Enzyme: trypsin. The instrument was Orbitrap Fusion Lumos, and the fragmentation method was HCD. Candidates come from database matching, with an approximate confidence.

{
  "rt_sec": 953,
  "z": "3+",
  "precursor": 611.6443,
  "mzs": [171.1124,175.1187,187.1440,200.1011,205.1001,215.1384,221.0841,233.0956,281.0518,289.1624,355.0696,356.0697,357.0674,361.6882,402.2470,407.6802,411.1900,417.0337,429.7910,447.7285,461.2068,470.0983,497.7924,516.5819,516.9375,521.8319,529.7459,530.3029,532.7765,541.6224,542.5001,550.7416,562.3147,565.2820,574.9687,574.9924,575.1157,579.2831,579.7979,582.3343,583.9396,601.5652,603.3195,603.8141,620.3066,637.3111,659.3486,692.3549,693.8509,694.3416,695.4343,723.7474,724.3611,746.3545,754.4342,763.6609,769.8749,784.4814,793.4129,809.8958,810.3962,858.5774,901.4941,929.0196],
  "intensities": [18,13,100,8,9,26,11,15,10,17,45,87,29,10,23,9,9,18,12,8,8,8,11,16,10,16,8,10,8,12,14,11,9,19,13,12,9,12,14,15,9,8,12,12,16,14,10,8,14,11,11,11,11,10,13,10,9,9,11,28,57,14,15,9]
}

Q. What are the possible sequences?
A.
1. TITMLDEQK[+114.0429]EQLNR (prob. 99%)

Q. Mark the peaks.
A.
| m/z | ion |
|---|---|
| 175.1187 | y1 |
| 187.1440 | a2 |
| 215.1384 | b2 |
| 289.1624 | y2 |
| 402.2470 | y3 |
| 461.2068 | int. TMLD |
| 530.3029 | y4 |
| 579.2831 | b9-NH3 2+ |
| 579.7979 | y8 2+ |
| 637.3111 | y9 2+ |
| 659.3486 | y5 |
| 693.8509 | y10 2+ |
| 809.8958 | y12 2+ |
| 901.4941 | y6 |

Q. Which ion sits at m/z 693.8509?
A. The identity of the m/z 693.8509 peak is y10 2+: the last 10 residues (LDEQKEQLNR), charge 2+.

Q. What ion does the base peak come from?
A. That's a2 at m/z 187.1440, in other words the first 2 residues (TI), charge 1+, minus CO.